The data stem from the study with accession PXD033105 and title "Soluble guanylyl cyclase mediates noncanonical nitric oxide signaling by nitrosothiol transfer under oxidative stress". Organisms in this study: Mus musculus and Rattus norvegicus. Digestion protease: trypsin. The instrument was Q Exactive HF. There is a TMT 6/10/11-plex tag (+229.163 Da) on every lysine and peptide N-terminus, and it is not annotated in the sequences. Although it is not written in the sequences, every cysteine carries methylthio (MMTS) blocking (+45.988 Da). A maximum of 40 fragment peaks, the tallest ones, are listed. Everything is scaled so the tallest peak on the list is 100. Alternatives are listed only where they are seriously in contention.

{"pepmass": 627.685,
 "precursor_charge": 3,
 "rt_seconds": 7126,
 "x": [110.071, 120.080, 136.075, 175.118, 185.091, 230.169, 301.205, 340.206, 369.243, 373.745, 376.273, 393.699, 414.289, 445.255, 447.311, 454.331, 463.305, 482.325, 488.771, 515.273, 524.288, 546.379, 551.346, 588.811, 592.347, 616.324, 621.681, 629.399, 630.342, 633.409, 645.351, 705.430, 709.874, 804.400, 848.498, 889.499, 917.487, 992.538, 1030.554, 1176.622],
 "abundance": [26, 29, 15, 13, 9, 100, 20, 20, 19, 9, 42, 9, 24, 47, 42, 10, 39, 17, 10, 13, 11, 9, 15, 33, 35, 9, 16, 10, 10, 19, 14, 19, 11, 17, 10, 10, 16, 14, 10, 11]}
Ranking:
#1 RIFQDSAELESK	near certain
PTMs: only the fixed ones | Intensity explained: 59% | Backbone bonds with an ion: 7 of 11
Fragment annotation:
120.080	F immonium
230.169	tag ion
376.273	y1+
445.255	b5++
463.305	y2+
482.325	b2-NH3+
488.771	b6++
524.288	b7++
588.811	b8++
592.347	y3+
621.681	parent-H2O+++
629.399	b3-NH3+
645.351	b9++
705.430	y4+
709.874	b10++
889.499	b5+
992.538	y7+
1030.554	b7-NH3+
1176.622	b8+